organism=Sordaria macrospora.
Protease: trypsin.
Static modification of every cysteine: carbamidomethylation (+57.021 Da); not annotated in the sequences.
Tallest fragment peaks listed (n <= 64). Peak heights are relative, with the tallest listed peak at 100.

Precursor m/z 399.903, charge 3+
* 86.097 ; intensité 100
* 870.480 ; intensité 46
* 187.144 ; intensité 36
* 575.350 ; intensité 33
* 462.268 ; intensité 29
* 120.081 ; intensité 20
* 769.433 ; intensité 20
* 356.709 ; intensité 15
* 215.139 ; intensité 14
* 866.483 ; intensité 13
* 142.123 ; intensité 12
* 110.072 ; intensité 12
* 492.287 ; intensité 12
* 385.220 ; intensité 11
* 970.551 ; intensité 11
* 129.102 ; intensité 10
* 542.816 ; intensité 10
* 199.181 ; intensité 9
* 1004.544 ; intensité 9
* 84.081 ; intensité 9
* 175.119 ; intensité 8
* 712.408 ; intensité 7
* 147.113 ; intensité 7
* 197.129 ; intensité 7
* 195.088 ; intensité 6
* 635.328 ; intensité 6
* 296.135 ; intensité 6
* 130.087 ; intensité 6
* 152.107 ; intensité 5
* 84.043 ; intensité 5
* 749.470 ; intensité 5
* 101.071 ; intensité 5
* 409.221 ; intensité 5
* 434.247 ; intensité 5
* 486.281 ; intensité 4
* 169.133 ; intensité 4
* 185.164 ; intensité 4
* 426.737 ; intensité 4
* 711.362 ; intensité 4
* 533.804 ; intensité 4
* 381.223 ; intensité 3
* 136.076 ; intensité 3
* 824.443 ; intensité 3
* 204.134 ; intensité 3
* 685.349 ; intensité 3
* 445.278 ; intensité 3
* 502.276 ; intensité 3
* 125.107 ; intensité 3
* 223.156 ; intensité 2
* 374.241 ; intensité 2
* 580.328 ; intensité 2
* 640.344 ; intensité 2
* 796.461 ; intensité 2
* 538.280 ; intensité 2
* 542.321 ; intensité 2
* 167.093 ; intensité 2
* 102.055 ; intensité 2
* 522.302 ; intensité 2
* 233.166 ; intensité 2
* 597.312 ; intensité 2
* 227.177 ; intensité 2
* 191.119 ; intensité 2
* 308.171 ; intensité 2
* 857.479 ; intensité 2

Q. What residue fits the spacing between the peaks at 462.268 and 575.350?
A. The two peaks differ by 113.082; this matches leucine or isoleucine (L/I), residue mass 113.084.

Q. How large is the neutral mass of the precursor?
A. That works out to 1196.687 Da: (m/z − 1.00728) × 3.

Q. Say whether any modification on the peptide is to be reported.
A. No modification to report.

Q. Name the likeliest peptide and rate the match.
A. LTLTGHISTVR
ID confidence: very strong
Next best: none found

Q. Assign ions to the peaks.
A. {"immonium L/I": 86.10, "immonium H": 110.07, "GH-CO internal": 167.09, "y1": 175.12, "a2": 187.14, "GH internal": 195.09, "b2-H2O": 197.13, "b2": 215.14, "TGH internal": 296.14, "GHI internal": 308.17, "y6++": 356.71, "y7++": 385.22, "LTGH internal": 409.22, "y8-H2O++": 426.74, "y4": 462.27, "y9++": 492.29, "y10-H2O++": 533.80, "y5": 575.35, "y6": 712.41, "y7": 769.43, "y8": 870.48}

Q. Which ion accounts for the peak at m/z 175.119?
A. Assignment for m/z 175.119: y1, i.e. the last residue (R), charge 1+.

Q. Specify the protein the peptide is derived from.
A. Pre-mRNA-splicing factor PRP46 (SMACR_00484, A0A8S9A0X0), residues 234 to 244.